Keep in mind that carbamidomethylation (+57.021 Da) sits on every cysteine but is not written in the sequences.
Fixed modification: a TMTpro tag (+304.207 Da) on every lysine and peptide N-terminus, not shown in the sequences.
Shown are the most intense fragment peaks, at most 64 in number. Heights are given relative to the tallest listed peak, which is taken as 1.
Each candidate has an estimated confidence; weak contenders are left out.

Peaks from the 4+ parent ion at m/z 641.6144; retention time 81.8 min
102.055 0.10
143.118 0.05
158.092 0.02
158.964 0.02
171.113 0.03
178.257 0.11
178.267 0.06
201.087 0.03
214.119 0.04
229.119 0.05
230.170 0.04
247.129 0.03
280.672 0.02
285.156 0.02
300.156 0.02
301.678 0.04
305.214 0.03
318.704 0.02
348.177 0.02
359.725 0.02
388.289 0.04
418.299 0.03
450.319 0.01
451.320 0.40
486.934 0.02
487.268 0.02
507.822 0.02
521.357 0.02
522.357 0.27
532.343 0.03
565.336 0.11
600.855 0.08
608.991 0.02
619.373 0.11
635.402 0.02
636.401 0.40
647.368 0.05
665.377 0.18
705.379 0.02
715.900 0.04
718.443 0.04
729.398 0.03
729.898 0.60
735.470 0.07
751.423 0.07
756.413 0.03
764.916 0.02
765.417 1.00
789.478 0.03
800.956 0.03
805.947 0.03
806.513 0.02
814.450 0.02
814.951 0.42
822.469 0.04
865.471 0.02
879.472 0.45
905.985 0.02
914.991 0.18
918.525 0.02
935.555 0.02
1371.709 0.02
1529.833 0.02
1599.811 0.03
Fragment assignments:
451.320 → y_1 +K
522.357 → y_2 +A
636.401 → y_3 +N
318.704 → y_3^2+
735.470 → y_4 +V
806.513 → y_5 +A
935.555 → y_6 +E
418.299 → b_1 +L
507.822 → b_6^2+
565.336 → b_7^2+ +D
600.855 → b_8^2+ +A
665.377 → b_9^2+ +E
729.898 → b_10^2+ +E
1529.833 → b_11 +A
765.417 → b_11^2+
814.951 → b_12^2+ +V
879.472 → b_13^2+ +E
914.991 → b_14^2+ +A
619.373 → y_3-NH3
718.443 → y_4-NH3
359.725 → y_4-NH3^2+
789.478 → y_5-NH3
918.525 → y_6-NH3
756.413 → b_11-H2O^2+
805.947 → b_12-H2O^2+
905.985 → b_14-H2O^2+
143.118 → internal-AV-CO
171.113 → internal-AV
201.087 → internal-AE
214.119 → internal-VN
229.119 → internal-VE
285.156 → internal-AVN
300.156 → internal-EAV
102.055 → E immonium
305.214 → cleaved tag
Peptide call: LAQRLQDAEEAVEAVNAK
Estimated confidence: near certain, 99%
PTMs: only the fixed ones
Theoretical neutral mass: 2562.4263 Da
Precursor mass error: +0.9 ppm
Intensity explained: 84%
Backbone bonds with an ion: 13 of 17
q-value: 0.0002
Stretches of unproven order: A2-Q6

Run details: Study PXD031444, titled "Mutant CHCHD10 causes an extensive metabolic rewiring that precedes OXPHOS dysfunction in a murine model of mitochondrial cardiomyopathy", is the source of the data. Organism(s): Mus musculus. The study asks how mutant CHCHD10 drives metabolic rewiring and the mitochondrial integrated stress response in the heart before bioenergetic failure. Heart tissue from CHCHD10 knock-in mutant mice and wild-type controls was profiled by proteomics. Conditions of this sample: material: heart. The peptides result from digestion with trypsin. Note that the data were acquired on Orbitrap Fusion Lumos with HCD fragmentation.